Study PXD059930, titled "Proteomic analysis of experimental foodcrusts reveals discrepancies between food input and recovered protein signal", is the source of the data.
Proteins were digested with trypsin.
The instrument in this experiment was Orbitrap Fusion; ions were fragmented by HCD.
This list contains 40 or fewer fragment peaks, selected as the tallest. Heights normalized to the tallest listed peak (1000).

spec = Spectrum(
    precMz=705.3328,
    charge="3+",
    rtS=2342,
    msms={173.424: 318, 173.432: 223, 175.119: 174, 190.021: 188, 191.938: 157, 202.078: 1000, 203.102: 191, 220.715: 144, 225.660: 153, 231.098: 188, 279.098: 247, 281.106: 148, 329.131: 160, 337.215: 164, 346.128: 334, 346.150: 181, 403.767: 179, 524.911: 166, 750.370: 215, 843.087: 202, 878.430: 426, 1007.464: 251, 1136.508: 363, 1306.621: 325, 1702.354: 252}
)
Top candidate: TEDYVVTGLEEGAQYHFR - good, 90%
PTMs: none; Molecular formula: C94H136N24O32; Bond coverage: 8 of 17; From protein: Titin (LOC106582275, A0A1S3NZ45); Protein positions: 13127-13144; Observed mass: 2112.977 Da; Residues whose order the peaks leave open: T1-E2, Y4-T7, G8-L9, G12-A13, Q14-F17
Annotated peaks: 878.430 (y7), 1136.508 (y9), 346.128 (b3), 1306.621 (y11), 1007.464 (y8), 750.370 (y5), 203.102 (a2), 231.098 (b2), 175.119 (y1)